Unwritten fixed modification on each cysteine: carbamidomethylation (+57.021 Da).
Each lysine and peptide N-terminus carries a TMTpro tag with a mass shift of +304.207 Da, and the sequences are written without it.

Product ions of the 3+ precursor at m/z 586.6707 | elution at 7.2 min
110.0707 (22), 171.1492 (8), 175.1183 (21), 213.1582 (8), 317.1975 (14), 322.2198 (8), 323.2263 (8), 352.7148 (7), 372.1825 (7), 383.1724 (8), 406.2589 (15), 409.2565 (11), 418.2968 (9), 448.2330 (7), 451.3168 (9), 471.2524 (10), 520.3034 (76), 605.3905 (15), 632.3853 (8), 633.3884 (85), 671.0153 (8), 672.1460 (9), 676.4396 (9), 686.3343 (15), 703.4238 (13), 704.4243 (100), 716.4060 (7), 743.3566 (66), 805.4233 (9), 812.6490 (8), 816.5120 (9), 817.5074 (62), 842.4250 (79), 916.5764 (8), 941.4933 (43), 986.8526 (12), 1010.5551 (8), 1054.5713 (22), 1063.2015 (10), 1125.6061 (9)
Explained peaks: b(4) 704.4243, b(3) 633.3884, y(7) 842.4250, b(2) 520.3034, y(6) 743.3566, b(5) 817.5074, y(8) 941.4933, imm. H 110.0707, y(9) 1054.5713, y(1) 175.1183, b(1) 406.2589, a(3) 605.3905, y(5) 686.3343, y(8) 2+ 471.2524, y(10) 1125.6061, int. LV 213.1582, b(6) 916.5764, y(3) 448.2330, y(6) 2+ 372.1825
Leading candidate: TNLALVVGTHSWR [confident, 99%]
Theoretical neutral mass: 1756.9909 Da
Precursor mass error: -0.4 ppm
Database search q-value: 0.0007
Source protein: Sodium/calcium exchanger 3 (SLC8A3, P57103)
Residues: 687-699
Species: Homo sapiens
Neutral mass: 1756.990 Da

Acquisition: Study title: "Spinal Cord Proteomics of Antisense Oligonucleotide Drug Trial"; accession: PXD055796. Source organism: Homo sapiens. Experimental condition: run type: fraction series; material: spinal cord tissue; extract: high-pH reversed-phase peptide fraction; fraction: 23. Protease used: trypsin. Instrument: Orbitrap Astral; fragmentation: HCD.